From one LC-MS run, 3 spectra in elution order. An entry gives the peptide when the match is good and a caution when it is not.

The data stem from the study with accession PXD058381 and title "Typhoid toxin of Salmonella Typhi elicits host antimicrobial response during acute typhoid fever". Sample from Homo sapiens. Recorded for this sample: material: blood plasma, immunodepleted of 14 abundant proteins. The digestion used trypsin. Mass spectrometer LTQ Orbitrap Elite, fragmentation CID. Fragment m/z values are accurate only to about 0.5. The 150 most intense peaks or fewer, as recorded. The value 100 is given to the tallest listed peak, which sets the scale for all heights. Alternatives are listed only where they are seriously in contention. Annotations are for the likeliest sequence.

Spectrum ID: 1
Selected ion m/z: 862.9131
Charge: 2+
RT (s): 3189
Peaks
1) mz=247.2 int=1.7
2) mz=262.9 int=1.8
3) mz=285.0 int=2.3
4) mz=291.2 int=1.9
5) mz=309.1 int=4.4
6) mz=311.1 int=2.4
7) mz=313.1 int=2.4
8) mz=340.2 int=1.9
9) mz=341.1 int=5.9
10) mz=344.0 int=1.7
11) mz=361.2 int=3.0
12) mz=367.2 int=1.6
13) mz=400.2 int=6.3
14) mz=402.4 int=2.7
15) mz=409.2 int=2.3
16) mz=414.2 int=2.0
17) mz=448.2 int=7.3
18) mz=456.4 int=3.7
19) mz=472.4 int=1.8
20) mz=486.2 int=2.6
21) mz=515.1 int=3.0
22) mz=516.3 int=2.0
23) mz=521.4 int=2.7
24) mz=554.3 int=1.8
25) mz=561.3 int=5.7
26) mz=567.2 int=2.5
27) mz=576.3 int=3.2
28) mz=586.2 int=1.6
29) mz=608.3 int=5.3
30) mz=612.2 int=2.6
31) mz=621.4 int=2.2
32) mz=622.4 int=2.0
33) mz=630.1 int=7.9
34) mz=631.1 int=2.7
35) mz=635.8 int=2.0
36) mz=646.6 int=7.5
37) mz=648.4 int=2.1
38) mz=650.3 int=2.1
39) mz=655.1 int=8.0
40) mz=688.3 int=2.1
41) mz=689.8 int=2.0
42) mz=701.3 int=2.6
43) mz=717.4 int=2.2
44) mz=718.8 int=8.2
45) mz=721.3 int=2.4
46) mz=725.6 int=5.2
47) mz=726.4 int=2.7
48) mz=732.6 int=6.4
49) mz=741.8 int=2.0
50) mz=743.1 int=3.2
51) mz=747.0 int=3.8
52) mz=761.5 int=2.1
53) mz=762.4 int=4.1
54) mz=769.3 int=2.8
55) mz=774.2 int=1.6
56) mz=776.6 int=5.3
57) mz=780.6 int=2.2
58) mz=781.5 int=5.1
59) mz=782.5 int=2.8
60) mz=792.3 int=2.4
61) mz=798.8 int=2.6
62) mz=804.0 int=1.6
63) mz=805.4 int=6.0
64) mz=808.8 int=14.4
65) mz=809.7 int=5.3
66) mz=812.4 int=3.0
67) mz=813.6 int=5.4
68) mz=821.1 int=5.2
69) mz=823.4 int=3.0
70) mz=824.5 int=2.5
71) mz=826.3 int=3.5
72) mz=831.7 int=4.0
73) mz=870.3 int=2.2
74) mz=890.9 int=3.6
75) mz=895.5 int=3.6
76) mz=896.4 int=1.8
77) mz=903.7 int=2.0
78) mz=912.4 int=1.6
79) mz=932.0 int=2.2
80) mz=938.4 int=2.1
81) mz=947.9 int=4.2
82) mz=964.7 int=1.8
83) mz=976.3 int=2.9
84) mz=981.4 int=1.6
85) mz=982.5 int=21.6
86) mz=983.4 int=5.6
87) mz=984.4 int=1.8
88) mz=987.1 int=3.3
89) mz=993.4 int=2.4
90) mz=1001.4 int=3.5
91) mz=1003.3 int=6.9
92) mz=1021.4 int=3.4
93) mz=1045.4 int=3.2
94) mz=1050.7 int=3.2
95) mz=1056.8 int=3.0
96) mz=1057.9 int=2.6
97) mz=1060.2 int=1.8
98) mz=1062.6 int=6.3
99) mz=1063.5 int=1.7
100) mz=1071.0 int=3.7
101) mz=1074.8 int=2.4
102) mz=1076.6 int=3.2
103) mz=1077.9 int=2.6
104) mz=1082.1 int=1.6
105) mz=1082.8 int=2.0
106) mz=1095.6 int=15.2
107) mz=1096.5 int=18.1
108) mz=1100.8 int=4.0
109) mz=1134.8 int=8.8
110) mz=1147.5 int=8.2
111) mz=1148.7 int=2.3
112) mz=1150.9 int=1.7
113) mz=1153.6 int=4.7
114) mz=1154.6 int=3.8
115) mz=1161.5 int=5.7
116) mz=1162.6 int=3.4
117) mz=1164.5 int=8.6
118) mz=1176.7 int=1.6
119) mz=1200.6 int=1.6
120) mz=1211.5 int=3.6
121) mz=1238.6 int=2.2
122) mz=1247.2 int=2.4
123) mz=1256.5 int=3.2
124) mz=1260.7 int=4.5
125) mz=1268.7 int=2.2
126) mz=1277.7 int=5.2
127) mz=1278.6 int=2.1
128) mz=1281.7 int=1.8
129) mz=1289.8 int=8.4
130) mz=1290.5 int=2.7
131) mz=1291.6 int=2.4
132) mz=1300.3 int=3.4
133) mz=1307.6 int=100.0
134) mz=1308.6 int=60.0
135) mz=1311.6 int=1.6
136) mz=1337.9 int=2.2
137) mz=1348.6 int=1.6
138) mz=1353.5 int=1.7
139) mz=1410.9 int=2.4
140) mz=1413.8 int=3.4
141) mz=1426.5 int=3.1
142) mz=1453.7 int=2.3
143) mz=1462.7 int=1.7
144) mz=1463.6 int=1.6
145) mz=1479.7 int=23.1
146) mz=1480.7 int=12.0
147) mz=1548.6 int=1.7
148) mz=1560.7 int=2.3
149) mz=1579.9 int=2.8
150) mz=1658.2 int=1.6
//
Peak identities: 361.2 y3, 448.2 y4, 561.3 y5, 781.5 y7, 895.5 y8, 982.5 y9, 1095.6 y10, 1307.6 y12, 718.8 y13²⁺, 515.1 b4, 1001.4 b9, 1164.5 b10, 1277.7 b11, 1479.7 b13, 1289.8 y12-H2O, 400.2 b3-H2O, 612.2 b5-H2O, 726.4 b6-NH3, 812.4 b7-H2O, 1147.5 b10-NH3, 1560.7 b14-H2O, 782.5 y7 isotope, 896.4 y8 isotope, 1148.7 b10-NH3 isotope, 1278.6 b11 isotope, 1308.6 y12 isotope, 1480.7 b13 isotope
Leading candidate: [+27.9949]-C[+57.0215]TKPDLSNGYISDVK
Probability: 0.75
Alternatives: C[+57.0215]TK[+27.9949]PDLSNGYISDVK [0.15]
Positional isomers that this scan does not fully resolve.
Organism: Homo sapiens
Neutral mass: 1723.812 Da

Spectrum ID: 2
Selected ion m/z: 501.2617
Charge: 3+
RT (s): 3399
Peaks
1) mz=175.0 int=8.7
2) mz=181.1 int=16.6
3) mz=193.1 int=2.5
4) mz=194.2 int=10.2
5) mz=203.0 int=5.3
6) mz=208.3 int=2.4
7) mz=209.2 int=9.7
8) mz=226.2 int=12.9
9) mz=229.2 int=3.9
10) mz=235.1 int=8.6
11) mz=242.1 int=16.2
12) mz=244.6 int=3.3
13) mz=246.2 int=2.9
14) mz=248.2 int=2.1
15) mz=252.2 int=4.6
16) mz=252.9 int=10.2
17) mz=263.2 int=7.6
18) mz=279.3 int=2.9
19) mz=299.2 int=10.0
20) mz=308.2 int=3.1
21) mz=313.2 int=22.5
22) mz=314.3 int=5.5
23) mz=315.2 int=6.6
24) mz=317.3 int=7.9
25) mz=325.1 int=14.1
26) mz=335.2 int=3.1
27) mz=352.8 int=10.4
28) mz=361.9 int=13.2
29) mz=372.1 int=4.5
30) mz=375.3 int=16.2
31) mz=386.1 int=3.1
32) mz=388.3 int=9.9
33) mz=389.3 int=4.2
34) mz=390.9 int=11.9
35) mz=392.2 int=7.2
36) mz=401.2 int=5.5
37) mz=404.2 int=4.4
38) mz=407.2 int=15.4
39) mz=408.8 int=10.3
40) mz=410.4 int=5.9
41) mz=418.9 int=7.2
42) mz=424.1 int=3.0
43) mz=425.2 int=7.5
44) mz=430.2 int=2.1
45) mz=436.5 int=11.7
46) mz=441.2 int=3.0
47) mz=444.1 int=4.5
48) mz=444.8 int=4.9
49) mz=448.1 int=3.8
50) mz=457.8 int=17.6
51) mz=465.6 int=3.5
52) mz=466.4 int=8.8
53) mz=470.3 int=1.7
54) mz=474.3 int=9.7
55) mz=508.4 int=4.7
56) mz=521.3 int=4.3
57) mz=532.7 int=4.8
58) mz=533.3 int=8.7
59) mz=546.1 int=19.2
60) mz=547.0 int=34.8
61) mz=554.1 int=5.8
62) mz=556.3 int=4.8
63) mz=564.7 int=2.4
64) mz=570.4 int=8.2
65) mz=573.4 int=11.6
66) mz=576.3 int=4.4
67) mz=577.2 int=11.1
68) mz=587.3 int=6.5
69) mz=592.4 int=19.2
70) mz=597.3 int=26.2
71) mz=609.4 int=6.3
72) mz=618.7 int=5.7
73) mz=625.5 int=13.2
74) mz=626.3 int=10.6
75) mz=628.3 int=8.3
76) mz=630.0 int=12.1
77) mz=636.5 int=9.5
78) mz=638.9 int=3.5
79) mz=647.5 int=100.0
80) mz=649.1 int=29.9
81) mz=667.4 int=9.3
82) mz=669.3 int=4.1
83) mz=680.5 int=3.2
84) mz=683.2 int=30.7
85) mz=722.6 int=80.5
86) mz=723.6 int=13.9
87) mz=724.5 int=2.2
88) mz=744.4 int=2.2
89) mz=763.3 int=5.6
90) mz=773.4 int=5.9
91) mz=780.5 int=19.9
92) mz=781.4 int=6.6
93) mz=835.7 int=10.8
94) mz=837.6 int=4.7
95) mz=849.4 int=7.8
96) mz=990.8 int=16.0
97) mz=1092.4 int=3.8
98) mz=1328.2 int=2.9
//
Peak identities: 175.0 y1, 375.3 y3, 625.5 y5, 313.2 y5²⁺, 722.6 y6, 361.9 y6²⁺, 835.7 y7, 547.0 y9²⁺, 647.5 y12²⁺, 683.2 y13²⁺, 209.2 b2, 410.4 b5, 667.4 b7, 780.5 b8, 390.9 b8²⁺, 470.3 y4-H2O, 248.2 b3-H2O, 335.2 b4-H2O, 392.2 b5-H2O, 181.1 a2, 723.6 y6 isotope, 781.4 b8 isotope
Leading candidate: HAGSGPC[+57.0215]LPHLLSR
Probability: 0.99
PTMs: carbamidomethylation on C7
Chemical formula: C64H104N22O18S
Precursor mass error: +0.9 ppm
Organism: Homo sapiens
Neutral mass: 1500.763 Da
Order not shown by the fragments: G3-G5, P6-C7, H10-L11, L12-S13

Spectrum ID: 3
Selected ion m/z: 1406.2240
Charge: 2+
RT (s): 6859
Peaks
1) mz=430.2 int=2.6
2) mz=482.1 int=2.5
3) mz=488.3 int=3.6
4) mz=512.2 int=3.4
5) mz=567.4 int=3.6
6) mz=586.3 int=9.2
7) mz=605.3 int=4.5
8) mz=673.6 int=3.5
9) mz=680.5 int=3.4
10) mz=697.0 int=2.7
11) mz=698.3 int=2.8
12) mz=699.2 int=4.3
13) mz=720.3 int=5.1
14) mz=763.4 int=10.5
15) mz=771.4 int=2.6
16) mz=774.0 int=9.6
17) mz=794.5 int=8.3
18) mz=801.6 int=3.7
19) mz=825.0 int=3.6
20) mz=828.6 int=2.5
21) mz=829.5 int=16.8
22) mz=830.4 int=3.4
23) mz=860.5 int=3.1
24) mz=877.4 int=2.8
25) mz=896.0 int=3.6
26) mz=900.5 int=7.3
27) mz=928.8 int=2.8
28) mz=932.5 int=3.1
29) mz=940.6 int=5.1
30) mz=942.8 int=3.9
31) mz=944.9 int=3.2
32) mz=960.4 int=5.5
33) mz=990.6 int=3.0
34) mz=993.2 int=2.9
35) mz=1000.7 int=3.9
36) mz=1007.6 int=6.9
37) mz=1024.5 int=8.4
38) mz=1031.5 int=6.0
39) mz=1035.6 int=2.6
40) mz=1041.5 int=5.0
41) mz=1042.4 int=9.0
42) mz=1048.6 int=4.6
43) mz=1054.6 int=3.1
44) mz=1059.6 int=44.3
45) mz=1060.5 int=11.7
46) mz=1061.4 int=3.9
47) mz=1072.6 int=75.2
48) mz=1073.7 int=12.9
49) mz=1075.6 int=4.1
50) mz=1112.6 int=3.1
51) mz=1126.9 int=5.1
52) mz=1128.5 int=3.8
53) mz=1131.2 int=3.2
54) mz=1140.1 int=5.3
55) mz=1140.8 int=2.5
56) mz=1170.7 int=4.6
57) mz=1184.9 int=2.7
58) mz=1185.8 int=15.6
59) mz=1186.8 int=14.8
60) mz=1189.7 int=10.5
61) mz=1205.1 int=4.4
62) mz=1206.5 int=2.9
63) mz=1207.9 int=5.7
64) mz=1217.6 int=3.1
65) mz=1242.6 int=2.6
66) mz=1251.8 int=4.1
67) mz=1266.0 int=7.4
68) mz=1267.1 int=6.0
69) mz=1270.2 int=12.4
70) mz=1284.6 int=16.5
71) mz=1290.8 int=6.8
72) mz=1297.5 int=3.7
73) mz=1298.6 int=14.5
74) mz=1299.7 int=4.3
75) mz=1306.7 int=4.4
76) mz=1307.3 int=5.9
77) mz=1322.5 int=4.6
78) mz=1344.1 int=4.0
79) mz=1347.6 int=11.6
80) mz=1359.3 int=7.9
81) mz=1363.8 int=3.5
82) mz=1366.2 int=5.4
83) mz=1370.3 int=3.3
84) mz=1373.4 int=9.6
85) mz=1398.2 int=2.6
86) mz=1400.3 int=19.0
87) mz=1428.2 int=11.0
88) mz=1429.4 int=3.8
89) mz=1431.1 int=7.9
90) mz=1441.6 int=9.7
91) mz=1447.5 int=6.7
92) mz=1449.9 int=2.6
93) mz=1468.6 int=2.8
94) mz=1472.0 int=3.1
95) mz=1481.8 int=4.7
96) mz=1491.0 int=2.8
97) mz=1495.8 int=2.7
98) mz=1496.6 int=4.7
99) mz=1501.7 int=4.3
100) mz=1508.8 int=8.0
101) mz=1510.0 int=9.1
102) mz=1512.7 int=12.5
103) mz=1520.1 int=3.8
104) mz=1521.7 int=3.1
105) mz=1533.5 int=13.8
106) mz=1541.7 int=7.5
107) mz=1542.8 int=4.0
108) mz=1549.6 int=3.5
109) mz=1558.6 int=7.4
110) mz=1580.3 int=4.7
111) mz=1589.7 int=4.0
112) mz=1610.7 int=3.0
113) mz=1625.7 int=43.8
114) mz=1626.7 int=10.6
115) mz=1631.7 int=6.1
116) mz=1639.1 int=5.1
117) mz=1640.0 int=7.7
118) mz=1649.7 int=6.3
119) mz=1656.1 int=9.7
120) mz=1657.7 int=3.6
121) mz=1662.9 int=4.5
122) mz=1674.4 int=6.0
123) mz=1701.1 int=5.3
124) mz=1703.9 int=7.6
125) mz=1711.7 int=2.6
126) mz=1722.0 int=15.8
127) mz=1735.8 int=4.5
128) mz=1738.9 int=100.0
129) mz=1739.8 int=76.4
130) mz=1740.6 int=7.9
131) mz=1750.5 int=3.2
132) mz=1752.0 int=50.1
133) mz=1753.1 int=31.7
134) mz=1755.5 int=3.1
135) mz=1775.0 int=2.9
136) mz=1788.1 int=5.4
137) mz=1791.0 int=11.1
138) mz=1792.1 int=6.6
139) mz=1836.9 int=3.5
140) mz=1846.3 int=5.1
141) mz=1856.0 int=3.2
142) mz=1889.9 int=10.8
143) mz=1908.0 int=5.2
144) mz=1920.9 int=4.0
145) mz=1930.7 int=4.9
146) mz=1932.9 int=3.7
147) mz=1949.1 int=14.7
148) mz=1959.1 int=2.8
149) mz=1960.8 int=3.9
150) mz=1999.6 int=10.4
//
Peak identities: 763.4 y6, 1072.6 y9, 1185.8 y10, 1752.0 y15, 1059.6 b9, 1512.7 b13, 1625.7 b14, 1738.9 b15, 1949.1 b17, 1024.5 b18²⁺, 1054.6 y9-H2O, 1041.5 b9-H2O, 1042.4 b9-NH3, 1031.5 a9, 1128.5 a10, 1060.5 b9 isotope, 1073.7 y9 isotope, 1186.8 y10 isotope, 1626.7 b14 isotope, 1739.8 b15 isotope, 1753.1 y15 isotope
Leading candidate: VVSMDENFHPLNELIPLVYIQDPK picked at isotope +1
Probability: 0.90
PTMs: none
Chemical formula: C129H200N30O38S
Organism: Homo sapiens
Neutral mass: 2810.433 Da (M+1 peak)
Order not shown by the fragments: V1-H9, P10-E13, P16-L17, Y19-K24